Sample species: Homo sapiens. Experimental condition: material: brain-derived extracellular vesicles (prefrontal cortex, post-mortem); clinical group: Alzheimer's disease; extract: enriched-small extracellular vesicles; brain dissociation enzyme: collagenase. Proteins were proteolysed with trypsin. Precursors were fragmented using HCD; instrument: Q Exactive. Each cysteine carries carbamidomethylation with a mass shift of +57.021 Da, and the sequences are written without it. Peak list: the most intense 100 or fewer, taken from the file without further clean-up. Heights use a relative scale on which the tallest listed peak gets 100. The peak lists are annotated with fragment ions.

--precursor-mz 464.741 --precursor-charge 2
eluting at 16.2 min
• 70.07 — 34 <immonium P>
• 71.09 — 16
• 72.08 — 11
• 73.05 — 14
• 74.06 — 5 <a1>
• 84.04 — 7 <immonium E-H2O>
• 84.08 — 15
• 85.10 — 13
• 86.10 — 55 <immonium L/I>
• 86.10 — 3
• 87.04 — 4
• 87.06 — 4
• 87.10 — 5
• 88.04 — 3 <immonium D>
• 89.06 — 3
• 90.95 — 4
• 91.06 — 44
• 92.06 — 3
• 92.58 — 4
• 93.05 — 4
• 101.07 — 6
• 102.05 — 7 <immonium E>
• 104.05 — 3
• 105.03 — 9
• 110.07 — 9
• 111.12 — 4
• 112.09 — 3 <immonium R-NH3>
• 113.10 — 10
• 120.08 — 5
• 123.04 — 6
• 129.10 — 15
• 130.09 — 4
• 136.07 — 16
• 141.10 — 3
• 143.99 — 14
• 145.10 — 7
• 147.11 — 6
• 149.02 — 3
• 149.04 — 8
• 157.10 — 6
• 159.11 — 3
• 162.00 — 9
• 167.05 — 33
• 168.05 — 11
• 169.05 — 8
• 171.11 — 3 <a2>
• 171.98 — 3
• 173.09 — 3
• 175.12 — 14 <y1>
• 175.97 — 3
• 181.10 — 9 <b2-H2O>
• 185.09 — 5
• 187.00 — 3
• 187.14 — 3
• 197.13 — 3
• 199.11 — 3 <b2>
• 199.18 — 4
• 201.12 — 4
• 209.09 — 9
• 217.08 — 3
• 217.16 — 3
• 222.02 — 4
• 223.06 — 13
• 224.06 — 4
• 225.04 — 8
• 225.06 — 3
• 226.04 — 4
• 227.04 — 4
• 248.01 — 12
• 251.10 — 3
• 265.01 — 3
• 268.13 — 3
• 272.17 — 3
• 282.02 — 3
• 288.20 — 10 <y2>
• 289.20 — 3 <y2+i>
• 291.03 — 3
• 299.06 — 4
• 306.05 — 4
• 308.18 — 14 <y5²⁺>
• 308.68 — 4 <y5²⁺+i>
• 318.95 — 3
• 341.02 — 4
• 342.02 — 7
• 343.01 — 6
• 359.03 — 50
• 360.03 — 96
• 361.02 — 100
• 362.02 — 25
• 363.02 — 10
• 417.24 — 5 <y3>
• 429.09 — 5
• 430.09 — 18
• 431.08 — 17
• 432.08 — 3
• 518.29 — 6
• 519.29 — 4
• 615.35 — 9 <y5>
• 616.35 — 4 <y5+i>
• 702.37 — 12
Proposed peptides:
  TPDTPEIR (prob. 0.35)
  anything else (prob. 0.65)
Observed mass: 927.467 Da